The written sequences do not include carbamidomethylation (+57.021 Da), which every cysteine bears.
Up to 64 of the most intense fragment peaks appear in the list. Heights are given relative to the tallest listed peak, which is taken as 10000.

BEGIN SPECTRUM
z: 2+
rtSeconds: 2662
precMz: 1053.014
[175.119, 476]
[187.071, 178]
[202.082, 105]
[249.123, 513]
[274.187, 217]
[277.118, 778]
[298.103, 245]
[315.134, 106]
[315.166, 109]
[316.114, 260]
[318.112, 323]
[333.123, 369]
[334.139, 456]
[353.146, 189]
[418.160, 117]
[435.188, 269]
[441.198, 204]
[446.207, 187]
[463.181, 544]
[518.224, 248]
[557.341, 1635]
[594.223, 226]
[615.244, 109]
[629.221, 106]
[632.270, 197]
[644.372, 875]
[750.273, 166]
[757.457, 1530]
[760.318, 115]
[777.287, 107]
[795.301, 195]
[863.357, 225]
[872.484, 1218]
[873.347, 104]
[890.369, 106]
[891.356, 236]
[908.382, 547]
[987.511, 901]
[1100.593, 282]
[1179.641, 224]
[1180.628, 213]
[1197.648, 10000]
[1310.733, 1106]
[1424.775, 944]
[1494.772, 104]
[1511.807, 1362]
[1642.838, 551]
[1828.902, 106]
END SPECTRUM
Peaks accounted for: 175.119: y1+, 274.187: y2+, 557.341: y5+, 644.372: y6+, 757.457: y7+, 872.484: y8+, 987.511: y9+, 1100.593: y10+, 1197.648: y11+, 1310.733: y12+, 1424.775: y13+, 1511.807: y14+, 1642.838: y15+, 1828.902: y17+, 277.118: b2+, 334.139: b3+, 463.181: b4+, 594.223: b5+, 795.301: b7+, 908.382: b8+, 1179.641: y11-H2O+, 1180.628: y11-NH3+, 1494.772: y14-NH3+, 777.287: b7-H2O+, 890.369: b8-H2O+, 891.356: b8-NH3+, 249.123: a2+, 435.188: a4+, 187.071: int. EG, 202.082: int. SN, 298.103: int. EGE-H2O, 315.166: int. SNL, 316.114: int. EGE, 318.112: int. GEM, 333.123: int. MSN, 441.198: int. PIDD, 446.207: int. MSNL
Proposed sequence: FEGEMSNLPIDDLSPSVVR - 99%
Theoretical neutral mass: 2104.0147 Da
Bonds covered: 15 of 18
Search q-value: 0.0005
Protein match: Hydrogenase, Fe-only (Cthe_0342, A3DCA1)
Residues: 125-143
Organism: Acetivibrio thermocellus
Observed mass: 2104.013 Da

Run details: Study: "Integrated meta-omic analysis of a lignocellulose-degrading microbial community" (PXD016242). The sample was digested using trypsin. Run on Q Exactive, fragmented with HCD.